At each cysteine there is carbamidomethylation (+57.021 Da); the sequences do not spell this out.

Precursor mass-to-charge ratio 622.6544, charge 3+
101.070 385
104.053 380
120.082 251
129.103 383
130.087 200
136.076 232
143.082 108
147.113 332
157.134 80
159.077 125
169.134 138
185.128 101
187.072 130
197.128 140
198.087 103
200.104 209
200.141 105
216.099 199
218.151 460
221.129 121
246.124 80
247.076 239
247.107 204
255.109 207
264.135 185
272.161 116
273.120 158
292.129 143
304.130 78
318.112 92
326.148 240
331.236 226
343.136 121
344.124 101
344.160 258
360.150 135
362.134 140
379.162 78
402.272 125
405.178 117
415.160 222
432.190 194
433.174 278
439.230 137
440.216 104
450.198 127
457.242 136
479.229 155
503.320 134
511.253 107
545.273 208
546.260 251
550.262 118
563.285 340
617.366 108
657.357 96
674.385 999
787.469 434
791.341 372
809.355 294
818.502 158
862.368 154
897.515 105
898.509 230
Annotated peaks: 147.113 y1+ +K; 218.151 y2+ +A; 331.236 y3+ +I; 402.272 y4+ +A; 503.320 y5+ +T; 617.366 y6+ +N; 674.385 y7+ +G; 787.469 y8+ +L; 292.129 b2+ +QY; 379.162 b3+ +S; 450.198 b4+ +A; 563.285 b5+ +L; 809.355 b7+ +MD; 129.103 y1-H2O+; 130.087 y1-NH3+; 200.141 y2-H2O+; 657.357 y7-NH3+; 897.515 y9-H2O+; 898.509 y9-NH3+; 362.134 b3-NH3+; 432.190 b4-H2O+; 433.174 b4-NH3+; 545.273 b5-H2O+; 546.260 b5-NH3+; 791.341 b7-H2O+; 101.070 a1+; 264.135 a2+; 143.082 AA internal; 157.134 AL-CO internal; 159.077 SA internal; 185.128 AL internal; 187.072 DA internal; 198.087 NT-H2O internal; 200.104 AQ internal; 216.099 NT internal; 247.076 MD internal; 255.109 GNT-H2O internal; 272.161 SAL internal; 273.120 GNT internal; 318.112 MDA internal; 344.160 GNTA internal; 104.053 imm M; 136.076 imm Y
Assignment: QYSALMDAAQLGNTAIAK (0.99)
Elemental formula: C80H132N22O27S
Precursor mass error: +3.3 ppm
Intensity explained: 76%
Cleavages seen: 13 of 17

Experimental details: Conditions of this sample: material: cell pellet. Digestion of the proteins employed trypsin. Note that the instrument was Q Exactive.